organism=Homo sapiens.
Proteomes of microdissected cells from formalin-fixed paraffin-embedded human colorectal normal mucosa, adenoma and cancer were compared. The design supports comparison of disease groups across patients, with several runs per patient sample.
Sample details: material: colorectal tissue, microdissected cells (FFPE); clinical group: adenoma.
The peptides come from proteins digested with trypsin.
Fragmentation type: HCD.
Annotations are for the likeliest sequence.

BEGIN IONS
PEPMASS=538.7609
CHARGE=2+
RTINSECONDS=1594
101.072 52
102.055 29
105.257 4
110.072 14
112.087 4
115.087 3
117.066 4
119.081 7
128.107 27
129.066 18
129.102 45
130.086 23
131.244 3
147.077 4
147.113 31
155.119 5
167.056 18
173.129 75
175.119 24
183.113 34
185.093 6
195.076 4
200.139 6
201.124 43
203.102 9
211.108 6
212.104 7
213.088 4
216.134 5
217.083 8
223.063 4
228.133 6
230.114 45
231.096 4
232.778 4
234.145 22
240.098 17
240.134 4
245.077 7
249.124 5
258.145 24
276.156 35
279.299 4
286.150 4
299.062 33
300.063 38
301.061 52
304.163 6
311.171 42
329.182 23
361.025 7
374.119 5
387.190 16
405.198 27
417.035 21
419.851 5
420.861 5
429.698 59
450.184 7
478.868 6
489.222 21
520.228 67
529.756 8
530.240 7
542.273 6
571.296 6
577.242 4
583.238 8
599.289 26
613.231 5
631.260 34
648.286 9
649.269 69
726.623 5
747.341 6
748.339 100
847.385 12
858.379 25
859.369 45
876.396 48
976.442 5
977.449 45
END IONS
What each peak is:
  147.113 y_1 +K
  276.156 y_2 +E
  405.198 y_3 +E
  520.228 y_4 +N[+0.9840]
  649.269 y_5 +E
  748.339 y_6 +V
  876.396 y_7 +Q
  977.449 y_8 +T
  489.222 y_8++
  201.124 b_2 +VT
  329.182 b_3 +Q
  129.102 y_1-H2O
  130.086 y_1-NH3
  258.145 y_2-H2O
  387.190 y_3-H2O
  631.260 y_5-H2O
  858.379 y_7-H2O
  859.369 y_7-NH3
  429.698 y_7-H2O++
  183.113 b_2-H2O
  311.171 b_3-H2O
  173.129 a_2
  529.756 precursor-H2O++
  530.240 precursor-NH3++
  200.139 internal-QV-CO
  212.104 internal-TQ-H2O
  217.083 internal-EN[+0.9840]-CO
  228.133 internal-QV
  230.114 internal-TQ
  245.077 internal-EN[+0.9840]
  374.119 internal-EN[+0.9840]E
  101.072 imm. Q
  102.055 imm. E
Candidates:
  VTQVEN[+0.9840]EEK: very strong
Modified residues: deamidation on N6; Formula: C44H73N11O20; Theoretical neutral mass: 1075.5033 Da; Share of listed intensity explained: 69%; Protein: Nuclear envelope integral membrane protein 1 (NEMP1, O14524); Position in protein: 95-103